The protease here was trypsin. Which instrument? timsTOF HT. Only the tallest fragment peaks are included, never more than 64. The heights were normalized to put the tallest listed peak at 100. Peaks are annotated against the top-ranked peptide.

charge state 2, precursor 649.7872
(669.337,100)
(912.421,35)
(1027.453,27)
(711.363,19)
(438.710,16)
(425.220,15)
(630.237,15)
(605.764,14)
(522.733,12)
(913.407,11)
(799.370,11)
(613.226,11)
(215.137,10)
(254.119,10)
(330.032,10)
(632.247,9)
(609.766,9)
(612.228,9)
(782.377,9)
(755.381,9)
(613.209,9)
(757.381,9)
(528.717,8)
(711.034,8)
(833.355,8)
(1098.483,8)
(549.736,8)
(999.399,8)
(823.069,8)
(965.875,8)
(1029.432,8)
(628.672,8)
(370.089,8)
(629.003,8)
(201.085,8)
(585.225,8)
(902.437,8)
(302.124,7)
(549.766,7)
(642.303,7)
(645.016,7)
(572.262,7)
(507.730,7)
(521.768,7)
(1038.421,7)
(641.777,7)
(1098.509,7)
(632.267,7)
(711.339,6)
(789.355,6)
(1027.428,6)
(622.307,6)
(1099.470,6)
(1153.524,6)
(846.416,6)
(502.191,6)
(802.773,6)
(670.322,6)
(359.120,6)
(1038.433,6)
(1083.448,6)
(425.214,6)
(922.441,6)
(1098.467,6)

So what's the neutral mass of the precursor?
1297.560 Da, where the mass equals 2 times (m/z − 1.00728).

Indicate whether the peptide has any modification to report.
No, there is none to report.

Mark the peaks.
669.337 (y5), 912.421 (y7), 1027.453 (y8), 630.237 (b6), 612.228 (b6-H2O), 613.209 (b6-NH3), 1098.483 (y9), 549.736 (y9^2), 201.085 (b2), 359.120 (DNE internal), 425.214 (y3)

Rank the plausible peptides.
1. AEADNEPFYSR (confidence 0.99)

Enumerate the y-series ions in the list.
y3, y5, y7, y8 and y9.

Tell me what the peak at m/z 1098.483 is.
At m/z 1098.483 the ion is y9, which denotes the last 9 residues (ADNEPFYSR), charge 1+.